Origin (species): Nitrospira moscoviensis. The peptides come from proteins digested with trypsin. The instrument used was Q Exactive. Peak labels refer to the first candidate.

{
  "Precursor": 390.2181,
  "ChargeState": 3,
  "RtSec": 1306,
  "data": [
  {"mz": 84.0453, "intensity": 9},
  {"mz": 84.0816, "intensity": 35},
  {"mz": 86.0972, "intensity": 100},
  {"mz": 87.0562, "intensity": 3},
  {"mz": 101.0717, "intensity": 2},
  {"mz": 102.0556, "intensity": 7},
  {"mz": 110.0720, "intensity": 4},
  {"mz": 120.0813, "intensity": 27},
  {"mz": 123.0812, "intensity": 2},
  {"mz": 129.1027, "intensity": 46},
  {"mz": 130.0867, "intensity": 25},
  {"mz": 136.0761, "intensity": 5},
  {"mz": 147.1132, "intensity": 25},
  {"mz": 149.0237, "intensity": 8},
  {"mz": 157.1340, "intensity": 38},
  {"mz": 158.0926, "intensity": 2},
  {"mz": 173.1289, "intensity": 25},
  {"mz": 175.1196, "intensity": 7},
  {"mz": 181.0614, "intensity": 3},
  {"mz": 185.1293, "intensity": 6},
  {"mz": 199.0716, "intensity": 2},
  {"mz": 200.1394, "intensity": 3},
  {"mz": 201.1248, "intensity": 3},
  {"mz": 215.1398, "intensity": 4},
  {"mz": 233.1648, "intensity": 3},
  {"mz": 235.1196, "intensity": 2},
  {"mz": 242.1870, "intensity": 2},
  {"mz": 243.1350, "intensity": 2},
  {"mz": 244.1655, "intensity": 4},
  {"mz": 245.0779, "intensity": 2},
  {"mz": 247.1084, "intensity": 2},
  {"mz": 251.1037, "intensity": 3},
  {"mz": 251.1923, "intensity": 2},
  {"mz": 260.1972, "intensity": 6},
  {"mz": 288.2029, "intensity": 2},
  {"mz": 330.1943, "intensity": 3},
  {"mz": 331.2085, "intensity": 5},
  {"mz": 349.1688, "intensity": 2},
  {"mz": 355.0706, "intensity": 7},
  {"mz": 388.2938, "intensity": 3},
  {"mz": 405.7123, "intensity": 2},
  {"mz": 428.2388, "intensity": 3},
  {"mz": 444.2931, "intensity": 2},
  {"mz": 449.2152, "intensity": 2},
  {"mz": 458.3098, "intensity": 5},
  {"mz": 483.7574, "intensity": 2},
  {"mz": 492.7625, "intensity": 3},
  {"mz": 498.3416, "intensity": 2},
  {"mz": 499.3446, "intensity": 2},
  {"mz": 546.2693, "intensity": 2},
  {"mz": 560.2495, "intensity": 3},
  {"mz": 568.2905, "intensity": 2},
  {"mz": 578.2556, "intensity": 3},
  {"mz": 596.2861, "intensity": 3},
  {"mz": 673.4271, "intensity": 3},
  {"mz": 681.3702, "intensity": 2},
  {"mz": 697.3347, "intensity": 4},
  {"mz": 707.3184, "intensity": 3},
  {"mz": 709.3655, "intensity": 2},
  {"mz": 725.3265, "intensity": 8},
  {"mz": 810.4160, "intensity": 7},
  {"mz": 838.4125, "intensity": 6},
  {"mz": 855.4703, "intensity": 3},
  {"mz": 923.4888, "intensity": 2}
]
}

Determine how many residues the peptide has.
A total of 9 residues.

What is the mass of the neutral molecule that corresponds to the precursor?
That works out to 1167.632 Da: (m/z − 1.00728) × 3.

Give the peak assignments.
* 84.0453 = E-H2O immonium
* 84.0816 = K-NH3 immonium
* 86.0972 = L/I immonium
* 102.0556 = E immonium
* 120.0813 = F immonium
* 129.1027 = y1-H2O
* 130.0867 = y1-NH3
* 136.0761 = Y immonium
* 147.1132 = y1
* 157.1340 = a2
* 185.1293 = b2
* 215.1398 = LE-CO internal
* 242.1870 = y2-H2O
* 243.1350 = LE internal
* 260.1972 = y2
* 428.2388 = y6++
* 449.2152 = EYR internal
* 483.7574 = y7-H2O++
* 492.7625 = y7++
* 578.2556 = EYRE internal
* 596.2861 = YREF internal
* 855.4703 = y6

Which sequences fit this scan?
  ALEYREFLK 98%

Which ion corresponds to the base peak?
The ion L/I immonium accounts for m/z 86.0972: the immonium ion of leucine or isoleucine.